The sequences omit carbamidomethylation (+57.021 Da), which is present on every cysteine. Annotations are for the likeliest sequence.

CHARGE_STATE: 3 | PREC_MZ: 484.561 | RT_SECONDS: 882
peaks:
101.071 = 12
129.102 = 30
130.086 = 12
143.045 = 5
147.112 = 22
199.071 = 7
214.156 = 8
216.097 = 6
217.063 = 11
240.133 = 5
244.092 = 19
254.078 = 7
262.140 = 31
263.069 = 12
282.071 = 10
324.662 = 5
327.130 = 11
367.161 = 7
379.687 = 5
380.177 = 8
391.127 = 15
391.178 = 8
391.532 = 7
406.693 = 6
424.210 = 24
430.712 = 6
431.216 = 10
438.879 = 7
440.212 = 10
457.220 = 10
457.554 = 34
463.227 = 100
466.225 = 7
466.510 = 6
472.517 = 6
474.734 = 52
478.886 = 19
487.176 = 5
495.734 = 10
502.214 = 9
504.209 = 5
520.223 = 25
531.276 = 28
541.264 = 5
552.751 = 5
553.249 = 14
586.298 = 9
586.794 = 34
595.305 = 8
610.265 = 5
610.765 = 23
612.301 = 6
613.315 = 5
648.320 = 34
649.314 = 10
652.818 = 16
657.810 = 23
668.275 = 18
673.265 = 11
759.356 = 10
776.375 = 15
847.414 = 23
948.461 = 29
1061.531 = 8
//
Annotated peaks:
  463.227 precursor-CH4SO+++
  474.734 y8++
  586.794 y10-NH3++
  648.320 y5
  262.140 y2
  129.102 y1-H2O
  948.461 y8
  531.276 y9++
  520.223 y4
  424.210 y7++
  847.414 y7
  147.112 y1
  244.092 internal DQ
  478.886 precursor-NH3+++
  652.818 y11++
  391.127 b3
  776.375 y6
  263.069 b2
  130.086 y1-NH3
  101.071 imm(Q)
  327.130 b3-CH4SO
  440.212 b4-CH4SO
  759.356 y6-NH3
  502.214 y4-H2O
  586.298 y10-H2O++
  391.178 y3
  595.305 y10++
  380.177 y6-NH3++
  466.225 y8-NH3++
  199.071 b2-CH4SO
  216.097 internal DQ-CO
  612.301 b6-CH4SO
  379.687 y6-H2O++
  324.662 y5++
  541.264 b5-CH4SO
  504.209 b4
Peptide: M(ox)DQITAQKEEDK
Chance of being right: 99%
Calculated monoisotopic mass: 1450.6610 Da
Source protein: Synaptopodin-2 (SYNPO2, Q9UMS6)
Taxon: Homo sapiens

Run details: The sample was obtained from Homo sapiens. The protease here was trypsin. How were the ions fragmented? By HCD.